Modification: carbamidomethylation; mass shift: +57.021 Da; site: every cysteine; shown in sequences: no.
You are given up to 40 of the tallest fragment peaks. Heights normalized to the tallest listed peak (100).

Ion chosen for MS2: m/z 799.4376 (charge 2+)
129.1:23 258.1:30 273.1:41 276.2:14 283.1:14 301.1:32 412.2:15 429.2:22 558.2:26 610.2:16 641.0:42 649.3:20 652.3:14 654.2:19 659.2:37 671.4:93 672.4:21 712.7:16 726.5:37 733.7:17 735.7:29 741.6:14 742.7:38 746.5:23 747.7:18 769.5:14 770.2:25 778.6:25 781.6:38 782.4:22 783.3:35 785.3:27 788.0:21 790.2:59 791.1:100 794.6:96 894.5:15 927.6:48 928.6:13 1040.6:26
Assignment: NWQELKKPNALEK
Estimated confidence: 0.99
Modified residues: none | Molecular formula: C72H116N20O21 | Monoisotopic mass: 1596.8624 Da | Intensity explained: 48% | Protein match: DNA-directed RNA polymerase subunit alpha (rpoA, A0ABU5LQ60) | Residues: 7-19
Labelled peaks: 276.2 y2+ | 671.4 y6+ | 927.6 y8+ | 1040.6 y9+ | 649.3 y11++ | 742.7 y12++ | 301.1 b2+ | 429.2 b3+ | 558.2 b4+ | 726.5 b12++ | 129.1 y1-H2O+ | 258.1 y2-H2O+ | 733.7 y12-H2O++ | 283.1 b2-H2O+ | 412.2 b3-NH3+ | 273.1 a2+ | 790.2 precursor-H2O++ | 672.4 y6+ isotope | 928.6 y8+ isotope

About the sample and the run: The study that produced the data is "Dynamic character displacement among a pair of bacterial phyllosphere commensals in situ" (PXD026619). Species listed for the study: Rhizobium sp. Leaf68 and Sphingomonas sp. Leaf257. Digestion enzyme: trypsin. The peptide ions were fragmented by HCD; the mass spectrometer was Orbitrap Fusion. The fragment scans are low resolution (about ±0.5 m/z).